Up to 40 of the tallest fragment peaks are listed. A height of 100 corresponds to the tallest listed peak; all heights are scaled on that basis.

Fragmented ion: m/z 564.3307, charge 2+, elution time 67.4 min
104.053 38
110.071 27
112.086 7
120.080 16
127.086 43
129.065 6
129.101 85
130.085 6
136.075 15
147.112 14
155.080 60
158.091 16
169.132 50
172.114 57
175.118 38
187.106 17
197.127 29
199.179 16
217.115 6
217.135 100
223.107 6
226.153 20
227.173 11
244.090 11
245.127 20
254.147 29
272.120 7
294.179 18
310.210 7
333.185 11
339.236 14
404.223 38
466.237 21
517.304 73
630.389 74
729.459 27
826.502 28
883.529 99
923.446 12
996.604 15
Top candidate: MLGPVILAASR (confident)
Modified residues: none
Chemical formula: C50H90N14O13S
Theoretical neutral mass: 1126.6533 Da
Matched intensity: 70%
Cleavages seen: 9 of 10
Taxon: Streptomyces coelicolor
Precursor neutral mass: 1126.647 Da
Marked peaks: y(1)+ 175.12; y(3)+ 333.19; y(4)+ 404.22; y(5)+ 517.30; y(6)+ 630.39; y(7)+ 729.46; y(8)+ 826.50; y(9)+ 883.53; y(10)+ 996.60; b(2)+ 245.13; y(1)-NH3+ 158.09; a(2)+ 217.14; int(GP-CO) 127.09; int(GP) 155.08; int(PV-CO) 169.13; int(PV) 197.13; int(IL-CO) 199.18; int(IL) 227.17; int(GPV) 254.15; int(PVI) 310.21; imm(M) 104.05; imm(R-NH3) 112.09

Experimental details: The sample under study is from Streptomyces coelicolor A3(2). Enzyme: trypsin. Instrument: Q Exactive, HCD.